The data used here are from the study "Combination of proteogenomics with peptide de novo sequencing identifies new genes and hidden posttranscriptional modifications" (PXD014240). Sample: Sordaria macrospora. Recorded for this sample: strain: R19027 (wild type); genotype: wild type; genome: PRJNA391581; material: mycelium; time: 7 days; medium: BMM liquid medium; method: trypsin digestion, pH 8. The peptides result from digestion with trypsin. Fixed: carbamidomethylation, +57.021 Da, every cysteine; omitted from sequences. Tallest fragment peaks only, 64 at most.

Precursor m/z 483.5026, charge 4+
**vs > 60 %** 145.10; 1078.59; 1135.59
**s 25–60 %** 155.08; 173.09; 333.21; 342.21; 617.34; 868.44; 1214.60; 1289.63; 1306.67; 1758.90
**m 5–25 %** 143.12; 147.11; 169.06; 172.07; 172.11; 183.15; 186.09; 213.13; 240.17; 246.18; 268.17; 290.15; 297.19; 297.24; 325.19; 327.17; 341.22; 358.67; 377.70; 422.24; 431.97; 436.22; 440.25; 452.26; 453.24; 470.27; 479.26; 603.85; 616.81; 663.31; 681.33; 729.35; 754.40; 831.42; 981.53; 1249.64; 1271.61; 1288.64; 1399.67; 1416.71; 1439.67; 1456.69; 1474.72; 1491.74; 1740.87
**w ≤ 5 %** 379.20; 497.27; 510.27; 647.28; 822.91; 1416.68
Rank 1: TAPGLGQGNGPLNHFHSVK [0.99]
Modified residues: none
Elemental formula: C85H131N27O25
Calculated monoisotopic mass: 1929.9809 Da
Mass error: +0.2 ppm
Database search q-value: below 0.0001
Taxon: Sordaria macrospora
Observed mass: 1929.981 Da
Order not shown by the fragments: T1-A2
Labelled peaks: 147.11: y1; 246.18: y2; 333.21: y3; 470.27: y4; 617.34: y5; 754.40: y6; 377.70: y6^2; 868.44: y7; 290.15: y7^3; 981.53: y8; 1078.59: y9; 1135.59: y10; 379.20: y10^3; 1249.64: y11; 1306.67: y12; 436.22: y12^3; 1491.74: y14; 831.42: y16^2; 1758.90: y17; 173.09: b2; 327.17: b4; 440.25: b5; 497.27: b6; 452.26: y4-H2O; 453.24: y4-NH3; 616.81: y11-NH3^2; 1288.64: y12-H2O; 1289.63: y12-NH3; 1416.71: y13-H2O; 1474.72: y14-NH3; 822.91: y16-NH3^2; 1740.87: y17-H2O; 155.08: b2-H2O; 422.24: b5-H2O; 479.26: b6-H2O; 145.10: a2; 172.07: int(GN); 186.09: int(GQ); 268.17: int(PGL); 325.19: int(PLN); 510.27: int(PGLGQG)